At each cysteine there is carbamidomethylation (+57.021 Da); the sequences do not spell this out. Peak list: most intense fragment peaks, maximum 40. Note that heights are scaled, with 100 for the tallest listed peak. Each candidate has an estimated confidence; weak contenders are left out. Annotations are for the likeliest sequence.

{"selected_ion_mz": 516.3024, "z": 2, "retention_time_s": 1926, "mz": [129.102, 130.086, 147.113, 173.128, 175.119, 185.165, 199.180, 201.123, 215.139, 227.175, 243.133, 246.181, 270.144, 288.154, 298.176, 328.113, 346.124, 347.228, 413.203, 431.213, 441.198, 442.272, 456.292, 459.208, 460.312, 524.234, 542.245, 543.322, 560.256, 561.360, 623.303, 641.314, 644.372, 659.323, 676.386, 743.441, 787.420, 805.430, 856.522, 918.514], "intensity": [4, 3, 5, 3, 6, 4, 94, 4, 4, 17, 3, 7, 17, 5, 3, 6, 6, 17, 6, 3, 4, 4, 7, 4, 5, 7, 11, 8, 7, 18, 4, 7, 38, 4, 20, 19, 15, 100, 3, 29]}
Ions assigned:
  129.102 y1-H2O
  130.086 y1-NH3
  147.113 y1
  173.128 internal-TV-CO
  199.180 a2
  201.123 internal-TV
  215.139 internal-TL
  227.175 b2
  243.133 internal-IE
  246.181 y2
  328.113 internal-EDT-H2O
  346.124 internal-EDT
  347.228 y3
  431.213 internal-DTLT
  459.208 internal-IEDT
  460.312 y4
  561.360 y5
  676.386 y6
  787.420 y7-H2O
  805.430 y7
  918.514 y8
Peptide candidates:
1) IIEDTLTVK	99%
Modified residues: none; Theoretical neutral mass: 1030.5910 Da; Precursor mass error: -0.8 ppm; Share of listed intensity explained: 69%; Backbone bonds with an ion: 8 of 8; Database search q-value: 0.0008; Order not fixed by the main ion series: none

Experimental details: Protein cleavage by trypsin. Tandem mass spectra were obtained on Orbitrap Fusion.